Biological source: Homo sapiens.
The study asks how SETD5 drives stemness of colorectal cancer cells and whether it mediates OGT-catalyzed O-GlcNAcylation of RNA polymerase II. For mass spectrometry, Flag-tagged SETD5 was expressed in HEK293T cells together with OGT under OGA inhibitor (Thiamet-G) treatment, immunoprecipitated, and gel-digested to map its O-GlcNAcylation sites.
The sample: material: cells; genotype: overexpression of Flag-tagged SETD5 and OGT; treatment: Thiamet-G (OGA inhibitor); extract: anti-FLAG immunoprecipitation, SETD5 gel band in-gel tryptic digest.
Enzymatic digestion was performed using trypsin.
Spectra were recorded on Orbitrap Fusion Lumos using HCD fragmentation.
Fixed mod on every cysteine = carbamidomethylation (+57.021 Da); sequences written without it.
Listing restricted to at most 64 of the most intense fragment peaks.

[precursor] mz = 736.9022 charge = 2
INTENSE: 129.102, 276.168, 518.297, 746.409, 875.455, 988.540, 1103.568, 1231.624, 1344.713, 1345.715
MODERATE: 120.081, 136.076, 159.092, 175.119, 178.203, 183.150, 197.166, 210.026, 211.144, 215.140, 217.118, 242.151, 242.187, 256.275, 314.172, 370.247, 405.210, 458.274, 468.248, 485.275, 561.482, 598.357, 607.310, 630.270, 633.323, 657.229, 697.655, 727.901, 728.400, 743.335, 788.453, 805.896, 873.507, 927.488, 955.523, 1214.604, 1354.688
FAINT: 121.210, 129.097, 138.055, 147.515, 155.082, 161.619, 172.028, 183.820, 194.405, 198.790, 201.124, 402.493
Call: KLQDLELDLETR
Confidence: 99%
Modifications: none | Molecular formula: C63H109N17O23 | Theoretical neutral mass: 1471.7882 Da | Mass error: +1.1 ppm | Intensity explained: 58% | Cleavages seen: 11 of 11 | Protein match: Centrosomal protein of 164 kDa (CEP164, Q9UPV0) | Observed mass: 1471.790 Da
Annotation: 175.119 = y1+; 242.151 = internal-LQ; 242.187 = b2+; 276.168 = y2+; 370.247 = b3+; 405.210 = y3+; 468.248 = b4-NH3+; 485.275 = b4+; 518.297 = y4+; 598.357 = b5+; 607.310 = y10-H2O++; 633.323 = y5+; 727.901 = precursor-H2O++; 728.400 = precursor-NH3++; 746.409 = y6+; 875.455 = y7+; 955.523 = b8+; 988.540 = y8+; 1103.568 = y9+; 1214.604 = y10-NH3+; 1231.624 = y10+; 1344.713 = y11+; 1345.715 = y11+ M+1